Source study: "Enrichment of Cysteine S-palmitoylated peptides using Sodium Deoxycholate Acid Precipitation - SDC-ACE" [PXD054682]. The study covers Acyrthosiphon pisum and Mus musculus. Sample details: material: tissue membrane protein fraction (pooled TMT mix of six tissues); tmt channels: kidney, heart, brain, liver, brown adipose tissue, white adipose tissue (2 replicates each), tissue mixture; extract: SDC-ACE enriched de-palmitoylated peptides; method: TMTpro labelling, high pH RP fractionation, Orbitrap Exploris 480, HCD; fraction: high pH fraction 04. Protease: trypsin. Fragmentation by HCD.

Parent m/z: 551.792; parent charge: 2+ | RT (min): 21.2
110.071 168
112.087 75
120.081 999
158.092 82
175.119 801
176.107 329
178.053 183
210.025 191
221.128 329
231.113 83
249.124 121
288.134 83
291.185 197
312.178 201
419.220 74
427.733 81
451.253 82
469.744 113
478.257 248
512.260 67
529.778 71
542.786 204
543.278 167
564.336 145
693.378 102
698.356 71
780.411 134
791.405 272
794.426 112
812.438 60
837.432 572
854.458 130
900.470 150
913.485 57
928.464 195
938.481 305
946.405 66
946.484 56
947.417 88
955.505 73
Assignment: FTGSEIRHR
Confidence: high
Close rivals: none found
Calculated monoisotopic mass: 1101.5679 Da | Matched intensity: 82% | Backbone bonds with an ion: 5 of 8 | Taxon: Mus musculus
Peak annotations: 120.081 [F immonium], 175.119 [y1], 837.432 [y7-NH3], 221.128 [a2], 938.481 [y8-NH3], 791.405 [b7], 478.257 [y8^2], 542.786 [precursor-H2O^2], 312.178 [y2], 291.185 [y4^2], 928.464 [b8], 110.071 [H immonium], 543.278 [precursor-NH3^2], 900.470 [a8], 564.336 [y4-NH3], 780.411 [y6-NH3], 854.458 [y7], 249.124 [b2], 469.744 [y8-NH3^2], 693.378 [y5-NH3], 288.134 [b3-H2O], 231.113 [b2-H2O], 451.253 [y3-NH3], 158.092 [y1-NH3], 427.733 [y7^2], 112.087 [R-NH3 immonium], 419.220 [y7-NH3^2], 955.505 [y8]